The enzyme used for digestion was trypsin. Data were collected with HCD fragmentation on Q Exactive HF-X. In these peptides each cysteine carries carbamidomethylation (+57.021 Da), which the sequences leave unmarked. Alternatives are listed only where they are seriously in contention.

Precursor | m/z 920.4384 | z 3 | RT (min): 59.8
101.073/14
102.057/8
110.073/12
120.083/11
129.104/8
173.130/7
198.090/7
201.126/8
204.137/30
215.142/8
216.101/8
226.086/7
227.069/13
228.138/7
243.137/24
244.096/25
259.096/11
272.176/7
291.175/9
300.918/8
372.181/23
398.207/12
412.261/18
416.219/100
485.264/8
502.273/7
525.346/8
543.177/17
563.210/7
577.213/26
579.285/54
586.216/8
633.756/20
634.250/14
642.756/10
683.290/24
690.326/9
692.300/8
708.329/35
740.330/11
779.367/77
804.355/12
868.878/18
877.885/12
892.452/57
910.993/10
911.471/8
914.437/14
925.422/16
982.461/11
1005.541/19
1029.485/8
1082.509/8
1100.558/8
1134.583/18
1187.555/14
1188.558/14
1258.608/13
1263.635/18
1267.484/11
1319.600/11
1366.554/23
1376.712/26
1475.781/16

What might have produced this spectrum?
QDSNDEEDTHLVLEELLAEYPDGK, firm, 99%

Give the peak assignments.
204.137 -> y_2, 416.219 -> y_4, 579.285 -> y_5, 708.329 -> y_6, 779.367 -> y_7, 892.452 -> y_8, 1005.541 -> y_9, 1134.583 -> y_10, 1263.635 -> y_11, 1376.712 -> y_12, 1475.781 -> y_13, 1100.558 -> y_19++, 1258.608 -> y_22++, 244.096 -> b_2, 586.216 -> b_10++, 642.756 -> b_11++, 692.300 -> b_12++, 877.885 -> b_15++, 129.104 -> y_1-H2O, 398.207 -> y_4-H2O, 226.086 -> b_2-H2O, 227.069 -> b_2-NH3, 543.177 -> b_5-NH3, 577.213 -> b_10-H2O++, 1267.484 -> b_11-NH3, 633.756 -> b_11-H2O++, 634.250 -> b_11-NH3++, 1366.554 -> b_12-NH3, 683.290 -> b_12-H2O++, 740.330 -> b_13-NH3++, 804.355 -> b_14-H2O++, 868.878 -> b_15-H2O++, 925.422 -> b_16-H2O++, 982.461 -> b_17-NH3++, 101.073 -> a_1, 216.101 -> a_2, 914.437 -> p-H2O+++, 215.142 -> int(LE-CO), 243.137 -> int(LE), 259.096 -> int(EE), 372.181 -> int(LEE), 485.264 -> int(LEEL), 102.057 -> imm(E), 110.073 -> imm(H)

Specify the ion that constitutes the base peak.
The identity of the m/z 416.219 peak is y_4: the last 4 residues (PDGK), charge 1+.

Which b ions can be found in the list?
b2, b10, b11, b12 and b15.

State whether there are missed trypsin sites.
Missed cleavages: none.